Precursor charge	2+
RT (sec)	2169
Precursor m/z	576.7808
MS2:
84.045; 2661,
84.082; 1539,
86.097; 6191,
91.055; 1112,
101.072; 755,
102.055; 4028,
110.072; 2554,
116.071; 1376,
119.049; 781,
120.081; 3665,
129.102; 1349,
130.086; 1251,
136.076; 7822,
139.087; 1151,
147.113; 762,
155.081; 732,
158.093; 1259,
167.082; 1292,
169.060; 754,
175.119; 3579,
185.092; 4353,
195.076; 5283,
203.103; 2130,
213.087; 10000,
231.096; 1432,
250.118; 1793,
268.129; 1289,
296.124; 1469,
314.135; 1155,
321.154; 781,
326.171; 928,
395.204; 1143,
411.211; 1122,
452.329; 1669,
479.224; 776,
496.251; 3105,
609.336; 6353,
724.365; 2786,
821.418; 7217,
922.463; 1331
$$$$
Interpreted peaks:
175.119 y1
395.204 y3
496.251 y4
609.336 y5
724.365 y6
821.418 y7
411.211 y7 2+
922.463 y8
231.096 b2
158.093 y1-NH3
321.154 y2-NH3
479.224 y4-NH3
213.087 b2-H2O
314.135 b3-H2O
102.055 a1
203.103 a2
326.171 int. PDI
86.097 imm. L/I
136.076 imm. Y
Peptide candidates:
1. [+42.0106]-STTPDITGYR (confidence 0.99)
PTMs: acetylation on the N-terminus
Chemical formula: C49H77N13O19
Precursor mass error: +1.0 ppm
Intensity explained: 63%
Bonds covered: 7 of 9
Protein match: Fibronectin (FN1, P02751)
Protein's organism: Homo sapiens
Neutral mass: 1151.547 Da
Order not fixed by the main ion series: S1-T2, G8-Y9

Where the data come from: The sample is from Homo sapiens. Protein cleavage by trypsin. Fragmentation technique: HCD.